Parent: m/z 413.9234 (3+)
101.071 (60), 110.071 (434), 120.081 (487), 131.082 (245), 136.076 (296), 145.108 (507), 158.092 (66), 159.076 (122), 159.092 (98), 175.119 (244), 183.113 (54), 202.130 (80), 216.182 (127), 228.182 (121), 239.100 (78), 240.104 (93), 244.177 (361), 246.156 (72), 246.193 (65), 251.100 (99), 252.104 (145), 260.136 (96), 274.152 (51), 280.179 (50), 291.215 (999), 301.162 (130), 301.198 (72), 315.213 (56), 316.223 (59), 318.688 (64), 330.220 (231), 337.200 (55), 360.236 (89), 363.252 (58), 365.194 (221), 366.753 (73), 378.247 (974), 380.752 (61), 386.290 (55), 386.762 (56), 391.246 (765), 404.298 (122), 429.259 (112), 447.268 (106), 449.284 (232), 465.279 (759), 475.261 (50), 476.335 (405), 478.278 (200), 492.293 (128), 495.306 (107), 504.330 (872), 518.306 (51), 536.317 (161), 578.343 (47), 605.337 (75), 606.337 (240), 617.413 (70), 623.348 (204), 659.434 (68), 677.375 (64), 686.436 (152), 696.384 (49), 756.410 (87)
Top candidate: [iTRAQ4plex]-VFLISASSK[iTRAQ4plex] (99%)
Modifications: an iTRAQ 4-plex tag on the N-terminus and an iTRAQ 4-plex tag on K9
Molecular formula: C52[13C]6H98N12[15N]2O15
Calculated monoisotopic mass: 1238.7478 Da
Precursor mass error: +0.5 ppm
Bond coverage: 8 of 8
Protein match: Ran-binding protein 3 (Ranbp3, Q9CT10)
Residues: 411-419
Organism: Mus musculus
Precursor neutral mass: 1238.748 Da
Residues the ladder does not order: none
Peak identities: 291.215 = y1, 378.247 = y2, 465.279 = y3, 536.317 = y4, 623.348 = y5, 244.177 = b1, 391.246 = b2, 504.330 = b3, 617.413 = b4, 360.236 = y2-H2O, 447.268 = y3-H2O, 518.306 = y4-H2O, 605.337 = y5-H2O, 686.436 = b5-H2O, 216.182 = a1, 363.252 = a2, 476.335 = a3, 131.082 = SA-CO internal, 159.076 = SA internal, 120.081 = imm(F), 145.108 = intact tag

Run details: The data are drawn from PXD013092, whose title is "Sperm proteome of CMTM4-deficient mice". Species of origin: Mus musculus. The sample: material: sperm; itraq mix: Cmtm4 knockout and wild type. Enzyme: trypsin. Spectrometer: Q Exactive.